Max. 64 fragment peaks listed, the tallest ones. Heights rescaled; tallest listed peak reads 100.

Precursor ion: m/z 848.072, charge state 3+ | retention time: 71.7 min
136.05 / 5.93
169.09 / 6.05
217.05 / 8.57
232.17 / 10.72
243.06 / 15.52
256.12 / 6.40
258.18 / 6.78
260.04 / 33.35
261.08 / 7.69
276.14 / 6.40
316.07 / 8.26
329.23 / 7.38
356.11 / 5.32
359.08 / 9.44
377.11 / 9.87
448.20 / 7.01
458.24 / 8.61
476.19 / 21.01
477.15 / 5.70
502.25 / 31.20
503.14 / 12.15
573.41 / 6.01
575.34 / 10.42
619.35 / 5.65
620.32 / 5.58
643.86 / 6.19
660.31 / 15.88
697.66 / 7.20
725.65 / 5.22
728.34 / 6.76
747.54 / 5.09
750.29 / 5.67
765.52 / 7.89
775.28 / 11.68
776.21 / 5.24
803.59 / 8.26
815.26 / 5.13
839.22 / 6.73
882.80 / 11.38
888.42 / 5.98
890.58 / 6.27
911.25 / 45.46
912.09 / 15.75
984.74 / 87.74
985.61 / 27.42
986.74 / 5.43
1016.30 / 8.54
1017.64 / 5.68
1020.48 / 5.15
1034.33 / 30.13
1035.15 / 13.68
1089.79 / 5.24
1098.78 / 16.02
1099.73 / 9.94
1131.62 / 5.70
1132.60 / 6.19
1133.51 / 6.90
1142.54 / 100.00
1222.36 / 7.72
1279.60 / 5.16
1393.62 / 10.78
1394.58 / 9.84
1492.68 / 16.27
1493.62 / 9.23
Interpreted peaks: y21++ = 1142.54, y18++ = 984.74, y17++ = 911.25, b2+ = 260.04, y4+ = 502.25, y19++ = 1034.33, b4+ = 476.19, y13+ = 1492.68, y20++ = 1098.78, y6+ = 660.31, y4+ M+1 = 503.14, y7+ = 775.28, y16++ = 882.80, y12+ = 1393.62, a2+ = 232.17, b11++ or b5+ = 575.34, y12+ M+1 = 1394.58, y13+ M+1 = 1493.62, b4-H2O+ = 458.24, y14++ = 803.59, a4+ = 448.20, y2-H2O+ = 258.18, y2+ = 276.14, y5+ = 573.41, y8+ = 888.42, b4+ M+1 = 477.15, y7+ M+1 = 776.21
Top hit: VC(cam)SEVFGSAIVDFDKIDSAPEEK - 0.99
Mods: carbamidomethylation on C2
Elemental formula: C111H172N26O40S
Theoretical neutral mass: 2541.1945 Da

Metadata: The protein sample was treated with trypsin for digestion. MS/MS on Orbitrap Fusion, fragmentation by HCD. Fragment masses are of low resolution, good to about 0.5 m/z.